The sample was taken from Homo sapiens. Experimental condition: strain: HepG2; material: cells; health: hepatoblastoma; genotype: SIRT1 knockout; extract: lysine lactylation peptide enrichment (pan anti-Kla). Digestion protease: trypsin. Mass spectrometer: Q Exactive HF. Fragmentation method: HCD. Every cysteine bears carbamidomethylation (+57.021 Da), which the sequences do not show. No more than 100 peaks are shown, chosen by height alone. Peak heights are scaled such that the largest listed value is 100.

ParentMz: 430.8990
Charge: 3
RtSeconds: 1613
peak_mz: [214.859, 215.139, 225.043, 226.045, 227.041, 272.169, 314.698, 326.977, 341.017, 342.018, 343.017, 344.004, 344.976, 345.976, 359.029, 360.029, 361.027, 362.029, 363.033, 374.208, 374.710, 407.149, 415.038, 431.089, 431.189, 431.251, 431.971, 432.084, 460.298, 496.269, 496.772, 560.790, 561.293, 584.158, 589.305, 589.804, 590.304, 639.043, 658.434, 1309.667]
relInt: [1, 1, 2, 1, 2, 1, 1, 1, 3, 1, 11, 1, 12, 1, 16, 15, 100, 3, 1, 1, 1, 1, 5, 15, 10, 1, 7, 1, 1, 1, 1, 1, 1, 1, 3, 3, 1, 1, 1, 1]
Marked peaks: 272.17: y2, 314.70: y4^2+, 496.27: y7^2+, 560.79: y8^2+, 589.31: y9^2+, 496.77: y7^2+ 13C, 561.29: y8^2+ 13C, 589.80: y9^2+ 13C, 590.30: y9^2+ 13C2
Peptide: LGESFEK[Lactyl]RPR (confidence 30%) or another sequence or form (confidence 70%)
Observed mass: 1289.675 Da